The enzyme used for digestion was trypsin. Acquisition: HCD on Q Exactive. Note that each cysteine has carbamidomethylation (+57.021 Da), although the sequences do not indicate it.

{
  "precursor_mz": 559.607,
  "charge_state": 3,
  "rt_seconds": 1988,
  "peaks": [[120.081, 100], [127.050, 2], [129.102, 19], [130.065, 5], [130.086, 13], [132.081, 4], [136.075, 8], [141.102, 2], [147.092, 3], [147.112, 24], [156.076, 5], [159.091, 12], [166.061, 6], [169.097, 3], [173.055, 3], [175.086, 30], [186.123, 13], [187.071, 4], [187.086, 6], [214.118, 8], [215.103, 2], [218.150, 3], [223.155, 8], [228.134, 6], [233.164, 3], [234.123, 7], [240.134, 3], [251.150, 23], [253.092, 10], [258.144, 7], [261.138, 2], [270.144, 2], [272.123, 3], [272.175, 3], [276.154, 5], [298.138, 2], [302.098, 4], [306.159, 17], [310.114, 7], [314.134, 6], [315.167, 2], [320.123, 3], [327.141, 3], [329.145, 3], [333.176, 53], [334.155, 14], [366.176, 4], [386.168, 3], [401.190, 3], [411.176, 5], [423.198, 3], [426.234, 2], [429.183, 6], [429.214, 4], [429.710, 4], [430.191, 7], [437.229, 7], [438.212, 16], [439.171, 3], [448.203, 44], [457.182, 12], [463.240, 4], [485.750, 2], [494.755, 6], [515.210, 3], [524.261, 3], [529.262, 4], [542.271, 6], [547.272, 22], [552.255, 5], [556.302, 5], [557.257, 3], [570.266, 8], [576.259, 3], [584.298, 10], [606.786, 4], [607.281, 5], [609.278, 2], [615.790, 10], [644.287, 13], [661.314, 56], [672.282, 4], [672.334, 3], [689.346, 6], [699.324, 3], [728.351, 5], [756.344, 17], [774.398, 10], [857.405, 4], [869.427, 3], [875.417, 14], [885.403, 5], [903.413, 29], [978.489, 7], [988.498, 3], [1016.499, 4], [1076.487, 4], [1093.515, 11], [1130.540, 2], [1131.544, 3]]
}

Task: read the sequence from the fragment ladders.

Precursor m/z 559.607 at 3+ works out to 1675.799 Da neutral mass.

The y-ion series, read from the C-terminus, with a start of 19.018 (water plus a proton):
y1 147.112: +128.094 = K
y2 276.154: +129.042 = E
y3 333.176: +57.022 = G
y4 448.203: +115.027 = D
y5 547.272: +99.069 = V
y6 661.314: +114.042 = N
y7 774.398: +113.084 = L/I
y9 978.489: +204.091 = maybe F + G; order not shown
y10 1093.515: +115.026 = tentatively D
The whole peptide (MH+) lies 583.29 above the last y ion, matching an open gap

The b ladder begins at 1.007 (a proton) and is read from the N-terminus:
b2 334.155: +333.148 = maybe F + W; order not shown
b4 584.298: +250.143 = maybe H + L/I; order not shown
b5 699.324: +115.026 = tentatively D
b6 756.344: +57.020 = G
b7 903.413: +147.069 = F
b8 1016.499: +113.086 = L/I
b9 1130.540: +114.041 = N

Sequence with mass gaps: [333.148][250.143][115.026]GFLNVDGEK. Mass does not tell L from I, so L stands for either.

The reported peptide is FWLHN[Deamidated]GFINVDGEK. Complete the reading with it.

Gap 333.148 -> FW (333.148)
Gap 250.143 -> LH (250.143)
Gap 115.026 -> N[Deamidated] (115.027)
The whole peptide comes to 1675.799 Da, against 1675.799 measured.

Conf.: almost certain
Fragment assignments:
147.112 y1+
276.154 y2+
333.176 y3+
448.203 y4+
547.272 y5+
661.314 y6+
774.398 y7+
978.489 y9+
1093.515 y10+
615.790 y11++
672.334 y12++
334.155 b2+
584.298 b4+
699.324 b5+
756.344 b6+
903.413 b7+
1016.499 b8+
1130.540 b9+
129.102 y1-H2O+
130.086 y1-NH3+
258.144 y2-H2O+
315.167 y3-H2O+
430.191 y4-H2O+
529.262 y5-H2O+
644.287 y6-NH3+
1076.487 y10-NH3+
607.281 y11-NH3++
885.403 b7-H2O+
557.257 b9-NH3++
306.159 a2+
556.302 a4+
728.351 a6+
875.417 a7+
988.498 a8+
173.055 internal N[Deamidated]G
186.123 internal NV-CO
187.071 internal GE
214.118 internal NV
215.103 internal VD
223.155 internal LH-CO
228.134 internal IN
251.150 internal LH
253.092 internal HN[Deamidated]
272.123 internal VDG
302.098 internal DGE
310.114 internal HN[Deamidated]G
320.123 internal N[Deamidated]GF
329.145 internal NVD
366.176 internal LHN[Deamidated]
386.168 internal NVDG
423.198 internal LHN[Deamidated]G
437.229 internal WLH
457.182 internal HN[Deamidated]GF
552.255 internal WLHN[Deamidated]
120.081 Imm-F
159.091 Imm-W
1131.544 b9+ isotope